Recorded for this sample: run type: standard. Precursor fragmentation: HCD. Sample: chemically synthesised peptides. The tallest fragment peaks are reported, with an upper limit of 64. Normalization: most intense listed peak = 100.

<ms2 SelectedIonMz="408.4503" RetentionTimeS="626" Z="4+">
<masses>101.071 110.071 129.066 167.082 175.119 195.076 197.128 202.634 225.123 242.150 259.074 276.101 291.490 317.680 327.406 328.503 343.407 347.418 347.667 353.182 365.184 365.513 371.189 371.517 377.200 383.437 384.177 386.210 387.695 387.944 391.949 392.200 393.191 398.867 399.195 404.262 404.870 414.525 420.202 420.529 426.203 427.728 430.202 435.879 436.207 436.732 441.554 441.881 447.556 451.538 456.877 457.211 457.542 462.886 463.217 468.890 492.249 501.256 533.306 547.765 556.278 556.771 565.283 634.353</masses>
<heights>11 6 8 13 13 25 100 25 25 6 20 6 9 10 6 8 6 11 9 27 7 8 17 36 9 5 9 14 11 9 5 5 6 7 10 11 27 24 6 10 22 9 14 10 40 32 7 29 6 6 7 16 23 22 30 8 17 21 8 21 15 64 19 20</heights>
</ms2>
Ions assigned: y1+ +R 175.12 | y3+ +TK 404.26 | y3++ 202.63 | y4+ +E 533.31 | y5+ +T 634.35 | y5++ 317.68 | y6++ +H 386.21 | y7++ +T 436.73 | y7+++ 291.49 | y8++ +E 501.26 | y9++ +Q 565.28 | b3+ +ELQ 371.19 | y6-H2O++ 377.20 | y7-H2O++ 427.73 | y8-H2O++ 492.25 | y9-H2O++ 556.28 | y9-NH3++ 556.77 | b2-H2O+ 225.12 | b3-H2O+ 353.18 | imm. Q 101.07 | imm. H 110.07
Proposed sequence: ELQMQETHTETKR - 99%
Mods: none; Formula: C66H111N21O25S; Monoisotopic mass: 1629.7781 Da; Error: -3.7 ppm; Backbone bonds with an ion: 9 of 12; Precursor neutral mass: 1629.772 Da; Residues whose order the peaks leave open: E1-Q3, T11-K12